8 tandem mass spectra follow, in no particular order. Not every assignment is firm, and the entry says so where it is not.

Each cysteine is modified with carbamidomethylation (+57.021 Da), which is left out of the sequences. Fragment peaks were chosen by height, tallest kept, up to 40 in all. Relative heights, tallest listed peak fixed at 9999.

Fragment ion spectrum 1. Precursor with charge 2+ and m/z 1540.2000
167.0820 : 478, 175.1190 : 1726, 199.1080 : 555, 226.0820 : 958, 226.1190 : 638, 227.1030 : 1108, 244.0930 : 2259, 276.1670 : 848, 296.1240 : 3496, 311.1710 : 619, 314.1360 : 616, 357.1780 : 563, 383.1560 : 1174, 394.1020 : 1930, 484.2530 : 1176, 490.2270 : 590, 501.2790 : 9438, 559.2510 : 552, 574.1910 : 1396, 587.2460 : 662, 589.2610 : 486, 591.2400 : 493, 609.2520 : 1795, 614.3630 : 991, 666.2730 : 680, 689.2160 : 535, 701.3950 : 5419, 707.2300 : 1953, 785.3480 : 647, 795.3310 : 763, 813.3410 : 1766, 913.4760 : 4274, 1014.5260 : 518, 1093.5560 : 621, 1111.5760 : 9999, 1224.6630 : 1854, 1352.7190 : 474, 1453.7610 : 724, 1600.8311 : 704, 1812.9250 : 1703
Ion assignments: 175.1190 is y1; 276.1670 is y2; 501.2790 is y4; 614.3630 is y5; 701.3950 is y6; 913.4760 is y8; 1014.5260 is y9; 1111.5760 is y10; 1224.6630 is y11; 1352.7190 is y12; 1453.7610 is y13; 1600.8311 is y14; 1812.9250 is y16; 244.0930 is b2; 357.1780 is b3; 484.2530 is y4-NH3; 1093.5560 is y10-H2O; 226.0820 is b2-H2O; 199.1080 is internal PT; 226.1190 is internal PQ; 227.1030 is internal PE; 296.1240 is internal PTD-H2O; 314.1360 is internal PTD; 394.1020 is internal PES(ph); 589.2610 is internal PDFTQ; 707.2300 is internal PES(ph)PTD
Sequence: ENIPES(ph)PTDGFPDFTQLPTPDSLPQTR (prob. 80%); alternatively ENIPESPT(ph)DGFPDFTQLPTPDSLPQTR (prob. 15%)

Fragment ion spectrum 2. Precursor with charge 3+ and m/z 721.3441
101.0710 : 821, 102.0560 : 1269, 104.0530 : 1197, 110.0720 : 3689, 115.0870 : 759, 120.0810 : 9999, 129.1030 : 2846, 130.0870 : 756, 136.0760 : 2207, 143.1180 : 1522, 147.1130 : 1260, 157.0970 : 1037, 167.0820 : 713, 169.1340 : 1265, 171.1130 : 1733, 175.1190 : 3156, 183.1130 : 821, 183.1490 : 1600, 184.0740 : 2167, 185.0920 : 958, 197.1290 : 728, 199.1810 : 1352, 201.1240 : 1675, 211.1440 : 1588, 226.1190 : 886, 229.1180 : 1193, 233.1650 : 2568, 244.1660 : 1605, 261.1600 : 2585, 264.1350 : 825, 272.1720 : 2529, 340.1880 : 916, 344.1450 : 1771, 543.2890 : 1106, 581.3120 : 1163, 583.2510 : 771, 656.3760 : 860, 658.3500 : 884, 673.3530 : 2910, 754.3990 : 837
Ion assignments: 147.1130 is y1; 244.1660 is y2; 543.2890 is y5; 656.3760 is y6; 201.1240 is b2; 129.1030 is y1-H2O; 130.0870 is y1-NH3; 183.1130 is b2-H2O; 102.0560 is imm E; 104.0530 is imm M; 110.0720 is imm H
Sequence: ISMEDAHTT(ph)VLDLLANNPK (prob. 60%); alternatively ISMEDAHT(ph)TVLDLLANNPK (prob. 25%); alternatively none of these (prob. 15%)

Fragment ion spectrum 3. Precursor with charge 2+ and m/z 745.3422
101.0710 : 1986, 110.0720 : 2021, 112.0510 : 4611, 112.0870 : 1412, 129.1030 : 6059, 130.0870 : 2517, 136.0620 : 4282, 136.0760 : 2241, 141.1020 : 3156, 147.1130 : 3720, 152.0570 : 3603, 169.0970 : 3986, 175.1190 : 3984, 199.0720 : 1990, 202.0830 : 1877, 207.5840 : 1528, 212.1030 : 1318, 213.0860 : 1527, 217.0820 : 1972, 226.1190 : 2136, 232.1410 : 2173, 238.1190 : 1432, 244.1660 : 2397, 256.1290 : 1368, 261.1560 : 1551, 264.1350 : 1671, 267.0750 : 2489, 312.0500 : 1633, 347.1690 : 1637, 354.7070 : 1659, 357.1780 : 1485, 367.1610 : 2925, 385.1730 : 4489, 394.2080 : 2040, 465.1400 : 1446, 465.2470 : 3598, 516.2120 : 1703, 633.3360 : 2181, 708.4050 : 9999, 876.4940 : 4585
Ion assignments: 147.1130 is y1; 244.1660 is y2; 708.4050 is y7; 354.7070 is y7(2+); 876.4940 is y9; 267.0750 is b2; 129.1030 is y1-H2O; 130.0870 is y1-NH3; 169.0970 is b2-H3PO4; 256.1290 is b3-H3PO4; 385.1730 is b4-H3PO4; 465.1400 is b4-H2O; 516.2120 is b5-H3PO4; 394.2080 is internal PPAQ; 465.2470 is internal PPAQA; 101.0710 is imm Q
Sequence: S(ph)VSEMPAPPAQAPK (prob. 98%)
Mods: phosphorylation on S1
Formula: C61H101N16O23PS

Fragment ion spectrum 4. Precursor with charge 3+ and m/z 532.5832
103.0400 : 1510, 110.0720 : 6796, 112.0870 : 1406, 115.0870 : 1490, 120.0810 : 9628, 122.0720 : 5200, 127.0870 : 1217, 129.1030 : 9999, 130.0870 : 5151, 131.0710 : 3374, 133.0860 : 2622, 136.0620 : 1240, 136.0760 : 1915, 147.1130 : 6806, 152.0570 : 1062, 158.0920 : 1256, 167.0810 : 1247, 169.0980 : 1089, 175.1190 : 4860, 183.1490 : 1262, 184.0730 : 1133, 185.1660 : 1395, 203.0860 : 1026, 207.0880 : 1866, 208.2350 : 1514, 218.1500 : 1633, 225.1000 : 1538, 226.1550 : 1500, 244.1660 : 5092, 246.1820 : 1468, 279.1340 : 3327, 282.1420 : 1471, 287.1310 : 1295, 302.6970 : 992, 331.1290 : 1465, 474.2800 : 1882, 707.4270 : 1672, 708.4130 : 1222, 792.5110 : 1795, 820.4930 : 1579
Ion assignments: 147.1130 is y1; 244.1660 is y2; 129.1030 is y1-H2O; 130.0870 is y1-NH3; 226.1550 is y2-H2O; 708.4130 is y7-H3PO4; 185.1660 is a2; 120.0810 is imm F
Sequence: VLADEDFPALNS(ph)PK (prob. 60%); alternatively none of these (prob. 40%)

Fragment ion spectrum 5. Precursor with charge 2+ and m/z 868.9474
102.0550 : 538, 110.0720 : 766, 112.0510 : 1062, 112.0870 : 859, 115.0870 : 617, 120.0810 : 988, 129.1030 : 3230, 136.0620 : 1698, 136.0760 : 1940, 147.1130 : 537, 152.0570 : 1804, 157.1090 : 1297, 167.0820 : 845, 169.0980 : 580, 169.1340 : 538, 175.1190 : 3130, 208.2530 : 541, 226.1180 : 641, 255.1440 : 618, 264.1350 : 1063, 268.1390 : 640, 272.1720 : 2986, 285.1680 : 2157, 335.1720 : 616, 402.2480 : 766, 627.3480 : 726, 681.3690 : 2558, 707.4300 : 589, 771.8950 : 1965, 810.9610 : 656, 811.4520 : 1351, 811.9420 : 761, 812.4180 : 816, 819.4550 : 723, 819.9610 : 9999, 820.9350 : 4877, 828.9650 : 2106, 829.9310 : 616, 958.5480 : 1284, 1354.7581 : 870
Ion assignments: 175.1190 is y1; 272.1720 is y2; 681.3690 is y7; 285.1680 is b2; 157.1090 is y1-H2O; 255.1440 is y2-NH3; 1354.7581 is y14-H3PO4; 268.1390 is b2-NH3; 958.5480 is b9-H3PO4; 819.9610 is prec-H3PO4(2+); 169.0980 is internal PA; 226.1180 is internal QP; 112.0870 is imm R-NH3
Sequence: RQPPPLSLS(ph)PAGPSPR (prob. 75%); alternatively RQPPPLS(ph)LSPAGPSPR (prob. 10%)

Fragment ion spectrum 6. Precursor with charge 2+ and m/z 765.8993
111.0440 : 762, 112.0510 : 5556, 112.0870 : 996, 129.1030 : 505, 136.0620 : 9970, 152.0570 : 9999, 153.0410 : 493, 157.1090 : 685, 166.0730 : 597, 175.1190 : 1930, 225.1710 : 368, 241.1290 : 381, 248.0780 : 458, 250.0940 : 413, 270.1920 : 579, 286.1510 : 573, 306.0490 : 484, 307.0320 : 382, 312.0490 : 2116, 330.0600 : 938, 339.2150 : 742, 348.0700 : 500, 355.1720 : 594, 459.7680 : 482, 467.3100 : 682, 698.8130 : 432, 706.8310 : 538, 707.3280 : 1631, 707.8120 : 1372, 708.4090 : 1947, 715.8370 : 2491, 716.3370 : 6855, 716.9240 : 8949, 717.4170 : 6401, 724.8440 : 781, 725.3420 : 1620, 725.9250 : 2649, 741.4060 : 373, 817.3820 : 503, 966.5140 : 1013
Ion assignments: 175.1190 is y1; 741.4060 is y6; 966.5140 is y8; 270.1920 is b2; 157.1090 is y1-H2O; 339.2150 is b3-H3PO4; 467.3100 is b4-H3PO4; 716.9240 is prec-H3PO4(2+); 112.0870 is imm R-NH3
Sequence: RLS(ph)KPQPQQNVR (prob. 90%)
Mods: phosphorylation on S3
Formula: C61H108N23O21P

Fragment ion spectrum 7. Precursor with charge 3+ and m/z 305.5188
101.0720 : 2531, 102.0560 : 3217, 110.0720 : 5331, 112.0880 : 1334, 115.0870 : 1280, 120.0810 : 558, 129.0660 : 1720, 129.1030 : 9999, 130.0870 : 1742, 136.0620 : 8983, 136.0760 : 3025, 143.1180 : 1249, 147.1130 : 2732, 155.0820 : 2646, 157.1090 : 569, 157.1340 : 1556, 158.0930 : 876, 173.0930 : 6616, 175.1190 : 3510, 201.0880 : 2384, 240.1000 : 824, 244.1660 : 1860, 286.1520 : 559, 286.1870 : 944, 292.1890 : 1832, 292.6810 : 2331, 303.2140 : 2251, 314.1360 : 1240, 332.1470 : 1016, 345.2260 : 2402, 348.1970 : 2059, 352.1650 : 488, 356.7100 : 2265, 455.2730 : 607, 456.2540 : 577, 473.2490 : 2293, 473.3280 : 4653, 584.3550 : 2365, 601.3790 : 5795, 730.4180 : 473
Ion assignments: 147.1130 is y1; 303.2140 is y2; 601.3790 is y5; 730.4180 is y6; 129.1030 is y1-H2O; 130.0870 is y1-NH3; 286.1870 is y2-NH3; 584.3550 is y5-NH3; 292.6810 is y5-NH3(2+); 356.7100 is y6-H2O(2+); 157.1340 is a2; 455.2730 is internal QGIR; 101.0720 is imm Q; 102.0560 is imm E; 112.0880 is imm R-NH3
Sequence: LAEQGIRK (prob. 99%)
Mods: none
Formula: C39H71N13O12

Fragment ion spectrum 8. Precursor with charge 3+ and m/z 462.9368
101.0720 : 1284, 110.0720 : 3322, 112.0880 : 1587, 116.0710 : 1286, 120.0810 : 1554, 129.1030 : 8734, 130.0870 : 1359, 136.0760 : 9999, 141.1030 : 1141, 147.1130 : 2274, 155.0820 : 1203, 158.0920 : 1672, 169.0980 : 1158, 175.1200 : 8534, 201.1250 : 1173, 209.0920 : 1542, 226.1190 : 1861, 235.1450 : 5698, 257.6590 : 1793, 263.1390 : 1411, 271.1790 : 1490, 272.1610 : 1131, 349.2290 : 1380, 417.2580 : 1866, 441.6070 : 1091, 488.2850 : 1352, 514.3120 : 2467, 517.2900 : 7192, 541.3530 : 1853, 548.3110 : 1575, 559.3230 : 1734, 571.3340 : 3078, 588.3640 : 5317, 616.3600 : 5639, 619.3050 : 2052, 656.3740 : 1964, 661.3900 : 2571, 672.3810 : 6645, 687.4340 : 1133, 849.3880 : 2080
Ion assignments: 175.1200 is y1; 417.2580 is y4; 514.3120 is y5; 257.6590 is y5(2+); 571.3340 is y6; 672.3810 is y7; 517.2900 is b4; 616.3600 is b5; 158.0920 is y1-NH3; 588.3640 is a5; 112.0880 is imm R-NH3; 120.0810 is imm F
Sequence: RFVNVVTGPGGKR (prob. 99%)
Mods: none
Formula: C61H103N21O16

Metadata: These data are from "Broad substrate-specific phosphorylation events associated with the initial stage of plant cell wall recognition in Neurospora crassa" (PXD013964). Sample: Neurospora crassa. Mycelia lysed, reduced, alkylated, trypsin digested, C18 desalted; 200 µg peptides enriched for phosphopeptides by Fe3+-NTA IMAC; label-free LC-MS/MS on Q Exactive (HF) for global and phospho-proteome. Protein cleavage by trypsin.